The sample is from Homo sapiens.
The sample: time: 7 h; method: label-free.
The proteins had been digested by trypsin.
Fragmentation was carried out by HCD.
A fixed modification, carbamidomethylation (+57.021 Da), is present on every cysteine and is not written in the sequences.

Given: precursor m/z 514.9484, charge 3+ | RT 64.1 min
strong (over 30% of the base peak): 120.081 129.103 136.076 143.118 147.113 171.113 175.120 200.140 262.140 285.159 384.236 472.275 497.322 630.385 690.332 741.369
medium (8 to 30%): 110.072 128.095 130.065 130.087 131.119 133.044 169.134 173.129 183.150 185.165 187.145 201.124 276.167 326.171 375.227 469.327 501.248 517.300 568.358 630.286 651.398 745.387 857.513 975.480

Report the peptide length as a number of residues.
13 residues long.

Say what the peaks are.
147.11 is y1 +K, 262.14 is y2 +D, 375.23 is y3 +L, 472.28 is y4 +P, 745.39 is y6 +CL, 975.48 is y8 +TE, 384.24 is b3 +RLN, 497.32 is b4 +L, 568.36 is b5 +A, 129.10 is y1-H2O, 130.09 is y1-NH3, 276.17 is b5-NH3++, 651.40 is b6-H2O, 469.33 is a4, 326.17 is PLD internal, 133.04 is imm C(cam)

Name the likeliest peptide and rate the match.
- RLNLATECLPLDK: 99%
Further peaks fit a co-eluting peptide: VANIIAEVAK (2+, m/z 514.31): 171.11 is b2, 285.16 is b3, 517.30 is y5, 630.39 is y6, 857.51 is y8